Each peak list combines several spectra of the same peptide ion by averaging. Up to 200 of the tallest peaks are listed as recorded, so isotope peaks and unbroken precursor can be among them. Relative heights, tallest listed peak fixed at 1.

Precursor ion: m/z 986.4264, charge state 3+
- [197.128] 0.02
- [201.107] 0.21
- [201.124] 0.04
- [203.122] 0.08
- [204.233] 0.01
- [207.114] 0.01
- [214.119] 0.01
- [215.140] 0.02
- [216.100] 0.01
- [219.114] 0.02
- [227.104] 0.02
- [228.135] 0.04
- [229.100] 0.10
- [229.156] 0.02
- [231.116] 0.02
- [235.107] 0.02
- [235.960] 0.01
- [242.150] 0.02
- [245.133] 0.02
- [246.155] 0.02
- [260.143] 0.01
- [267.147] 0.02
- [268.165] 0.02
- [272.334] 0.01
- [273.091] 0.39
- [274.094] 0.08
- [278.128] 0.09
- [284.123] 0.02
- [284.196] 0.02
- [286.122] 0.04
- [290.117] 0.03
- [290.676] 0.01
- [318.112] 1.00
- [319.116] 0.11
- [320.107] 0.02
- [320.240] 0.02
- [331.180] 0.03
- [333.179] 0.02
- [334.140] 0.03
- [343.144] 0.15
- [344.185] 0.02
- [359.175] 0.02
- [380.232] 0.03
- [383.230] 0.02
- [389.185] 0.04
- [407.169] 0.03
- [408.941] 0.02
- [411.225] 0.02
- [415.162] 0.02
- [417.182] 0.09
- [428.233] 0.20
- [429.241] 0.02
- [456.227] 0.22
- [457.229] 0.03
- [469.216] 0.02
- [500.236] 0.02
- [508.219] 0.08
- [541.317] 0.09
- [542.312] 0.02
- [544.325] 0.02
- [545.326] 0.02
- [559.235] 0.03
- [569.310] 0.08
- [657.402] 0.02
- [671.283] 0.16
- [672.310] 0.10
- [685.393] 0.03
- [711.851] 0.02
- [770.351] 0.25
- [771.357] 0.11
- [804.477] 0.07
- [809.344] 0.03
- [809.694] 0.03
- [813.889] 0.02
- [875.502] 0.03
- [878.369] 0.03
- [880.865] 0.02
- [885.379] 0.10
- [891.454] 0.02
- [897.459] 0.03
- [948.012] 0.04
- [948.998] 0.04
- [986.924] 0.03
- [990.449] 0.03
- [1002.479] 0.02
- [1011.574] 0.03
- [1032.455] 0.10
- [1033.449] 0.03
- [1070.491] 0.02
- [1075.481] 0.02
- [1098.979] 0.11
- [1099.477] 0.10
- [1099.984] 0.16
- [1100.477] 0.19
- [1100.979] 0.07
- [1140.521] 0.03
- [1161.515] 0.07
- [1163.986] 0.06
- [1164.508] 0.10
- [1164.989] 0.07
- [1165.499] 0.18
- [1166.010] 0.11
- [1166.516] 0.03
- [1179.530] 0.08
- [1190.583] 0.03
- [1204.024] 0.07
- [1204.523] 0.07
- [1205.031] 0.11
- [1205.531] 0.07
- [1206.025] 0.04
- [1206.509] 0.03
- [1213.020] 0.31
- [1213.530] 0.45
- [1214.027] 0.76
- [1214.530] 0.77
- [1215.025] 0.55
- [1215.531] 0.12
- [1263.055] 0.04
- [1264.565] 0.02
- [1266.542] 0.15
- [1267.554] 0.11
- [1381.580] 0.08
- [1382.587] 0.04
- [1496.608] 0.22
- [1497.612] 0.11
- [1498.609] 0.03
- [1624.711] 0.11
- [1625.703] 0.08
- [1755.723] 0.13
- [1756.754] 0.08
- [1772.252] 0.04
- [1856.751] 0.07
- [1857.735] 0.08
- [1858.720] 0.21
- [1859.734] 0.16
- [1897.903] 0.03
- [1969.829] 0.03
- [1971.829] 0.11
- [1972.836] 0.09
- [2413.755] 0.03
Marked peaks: int(GGL) (228.135), int(GLL) (284.196), int(PMG) (286.122), a3 (290.117), b3 (318.112), b3 13C (319.116), int(PMGG) (343.144), int(MGGL) (359.175), a4 (389.185), b4 (417.182), int(PMGGL) (456.227), int(PMGGL) 13C (457.229), int(PMGGLL) (569.310), y17^2+ (1099.984), y17^2+ 13C (1100.477), y17^2+ 13C2 (1100.979), y20-NH3^2+ (1214.027), y20-NH3^2+ 13C (1214.530), y20-NH3^2+ 13C2 (1215.025), y20-NH3^2+ 13C3 (1215.531)
Match: DAMVPMGGLLC(cam)MKDNSFFDVYTEC(cam)R(cit) (possible) or DAMVPMGGLLC(cam)MKDN(deam)SFFDVYTEC(cam)R (unlikely)

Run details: Biological source: Escherichia coli. The technique used to fragment the peptides was HCD.